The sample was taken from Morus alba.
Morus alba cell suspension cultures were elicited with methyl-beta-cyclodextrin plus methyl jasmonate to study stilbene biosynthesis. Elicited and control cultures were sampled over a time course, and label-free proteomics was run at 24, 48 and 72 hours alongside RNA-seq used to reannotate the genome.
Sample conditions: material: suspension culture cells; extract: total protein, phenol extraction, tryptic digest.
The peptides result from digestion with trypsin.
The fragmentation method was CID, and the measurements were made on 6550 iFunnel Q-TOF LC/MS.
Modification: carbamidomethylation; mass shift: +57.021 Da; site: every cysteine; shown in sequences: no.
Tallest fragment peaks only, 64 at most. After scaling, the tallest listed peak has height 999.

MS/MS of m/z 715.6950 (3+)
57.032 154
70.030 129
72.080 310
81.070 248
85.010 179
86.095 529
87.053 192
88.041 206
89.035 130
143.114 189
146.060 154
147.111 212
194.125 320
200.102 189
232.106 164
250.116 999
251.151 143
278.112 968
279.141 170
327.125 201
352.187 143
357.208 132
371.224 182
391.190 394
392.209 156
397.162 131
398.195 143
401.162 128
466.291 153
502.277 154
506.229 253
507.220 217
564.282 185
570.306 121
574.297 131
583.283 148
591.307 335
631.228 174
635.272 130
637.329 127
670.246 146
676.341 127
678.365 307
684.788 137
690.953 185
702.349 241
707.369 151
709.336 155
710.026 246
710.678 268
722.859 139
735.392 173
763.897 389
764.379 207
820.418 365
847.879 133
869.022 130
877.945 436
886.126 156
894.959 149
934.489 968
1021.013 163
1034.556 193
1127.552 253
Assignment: NYLDLGDVKPDNVPEDTLK
Probability correct: 0.90
Modifications: none
Formula: C94H149N23O34
Error: -0.3 ppm
Intensity explained: 47%
Bond coverage: 7 of 18
Fragment matches:
147.111	y1 +K
1127.552	y10
564.282	y10^2
735.392	y13^2 +DVK
763.897	y14^2 +G
820.418	y15^2 +L
877.945	y16^2 +D
934.489	y17^2 +L
278.112	b2 +NY
391.190	b3 +L
506.229	b4 +D
676.341	b6 +LG
392.209	y7-18^2
250.116	a2
710.026	p-17^3
72.080	imm(V)
86.095	imm(L/I)
88.041	imm(D)